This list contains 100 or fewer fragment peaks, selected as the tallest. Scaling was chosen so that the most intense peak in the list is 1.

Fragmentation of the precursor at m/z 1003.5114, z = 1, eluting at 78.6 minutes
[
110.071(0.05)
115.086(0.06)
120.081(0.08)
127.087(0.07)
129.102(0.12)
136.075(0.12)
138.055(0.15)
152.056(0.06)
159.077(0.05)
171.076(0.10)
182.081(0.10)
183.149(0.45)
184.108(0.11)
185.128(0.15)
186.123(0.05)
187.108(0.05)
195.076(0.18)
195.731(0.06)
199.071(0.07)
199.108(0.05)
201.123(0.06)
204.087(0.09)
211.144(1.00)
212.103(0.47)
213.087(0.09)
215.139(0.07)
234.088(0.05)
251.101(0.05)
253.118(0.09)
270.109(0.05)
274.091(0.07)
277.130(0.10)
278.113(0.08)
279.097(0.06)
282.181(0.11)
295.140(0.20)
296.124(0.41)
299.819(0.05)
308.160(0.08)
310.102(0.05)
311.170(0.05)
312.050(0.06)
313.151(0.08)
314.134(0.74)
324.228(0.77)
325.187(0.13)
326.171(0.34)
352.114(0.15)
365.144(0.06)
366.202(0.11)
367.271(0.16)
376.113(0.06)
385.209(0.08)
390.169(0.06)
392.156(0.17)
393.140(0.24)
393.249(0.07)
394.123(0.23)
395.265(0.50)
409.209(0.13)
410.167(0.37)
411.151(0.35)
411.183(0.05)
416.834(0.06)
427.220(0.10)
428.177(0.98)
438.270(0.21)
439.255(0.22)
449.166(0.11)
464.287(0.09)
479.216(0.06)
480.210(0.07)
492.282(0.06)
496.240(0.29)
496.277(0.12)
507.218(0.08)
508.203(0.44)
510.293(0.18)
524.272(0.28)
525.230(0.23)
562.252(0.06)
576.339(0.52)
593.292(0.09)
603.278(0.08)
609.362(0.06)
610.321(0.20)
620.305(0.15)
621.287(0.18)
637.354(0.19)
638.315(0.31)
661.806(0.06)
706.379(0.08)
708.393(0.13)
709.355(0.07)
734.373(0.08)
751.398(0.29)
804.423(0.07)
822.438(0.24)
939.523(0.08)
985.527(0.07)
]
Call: NPTDPLLAY, 0.99
Modifications: none; Precursor mass error: +1.9 ppm; Intensity explained: 54%; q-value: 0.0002; From protein: Arginine-glutamic acid dipeptide repeats protein (RERE, Q9P2R6); Species: Homo sapiens; Measured neutral mass: 1002.504 Da; Order not shown by the fragments: N1-P2
Annotation:
428.177 → b4
324.228 → internal-PLL
314.134 → internal-PTD
576.339 → y5
395.265 → internal-PLLA
212.103 → b2
508.203 → b5-17
296.124 → internal-PTD-18
410.167 → b4-18
411.151 → b4-17
326.171 → internal-DPL
638.315 → b6
751.398 → b7
524.272 → internal-PTDPL
822.438 → b8
525.230 → b5
439.255 → internal-DPLL
610.321 → a6
637.354 → internal-PTDPLL
621.287 → b6-17
620.305 → b6-18
136.075 → immonium Y
366.202 → y3
184.108 → a2
427.220 → internal-TDPL
182.081 → y1
253.118 → y2
313.151 → b3
734.373 → b7-17
507.218 → b5-18
804.423 → b8-18

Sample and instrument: The specimen is from Homo sapiens. Sample details: extract: HLA-I bound peptides (immunoprecipitation). No protease was added before measurement. Setup: Orbitrap Fusion Lumos, HCD.